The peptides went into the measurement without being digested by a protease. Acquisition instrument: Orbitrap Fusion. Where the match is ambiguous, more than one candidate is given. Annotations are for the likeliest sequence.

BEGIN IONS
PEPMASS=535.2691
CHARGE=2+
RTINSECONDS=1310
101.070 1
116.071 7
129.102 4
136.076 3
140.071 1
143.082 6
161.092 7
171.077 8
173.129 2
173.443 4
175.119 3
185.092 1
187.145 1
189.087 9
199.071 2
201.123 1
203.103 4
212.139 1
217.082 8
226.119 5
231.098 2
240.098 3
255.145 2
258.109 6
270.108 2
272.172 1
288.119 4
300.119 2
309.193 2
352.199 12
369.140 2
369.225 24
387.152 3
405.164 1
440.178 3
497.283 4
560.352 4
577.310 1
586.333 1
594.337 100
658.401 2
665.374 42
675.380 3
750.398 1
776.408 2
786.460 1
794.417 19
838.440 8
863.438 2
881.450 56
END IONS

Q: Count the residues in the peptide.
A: 10 residues.

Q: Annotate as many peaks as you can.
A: 175.119 [y1 +R], 272.172 [y2 +P], 369.225 [y3 +P], 497.283 [y4 +Q], 594.337 [y5 +P], 665.374 [y6 +A], 794.417 [y7 +E], 881.450 [y8 +S], 189.087 [b2 +ST], 405.164 [b4 +SE], 255.145 [y2-NH3], 352.199 [y3-NH3], 577.310 [y5-NH3], 776.408 [y7-H2O], 863.438 [y8-H2O], 171.077 [b2-H2O], 258.109 [b3-H2O], 387.152 [b4-H2O], 161.092 [a2], 199.071 [int SE-H2O], 217.082 [int SE], 226.119 [int PQ], 270.108 [int SEA-H2O], 288.119 [int SEA], 101.070 [Imm-Q]

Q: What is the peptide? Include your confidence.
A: STSEAPQPPR, 0.99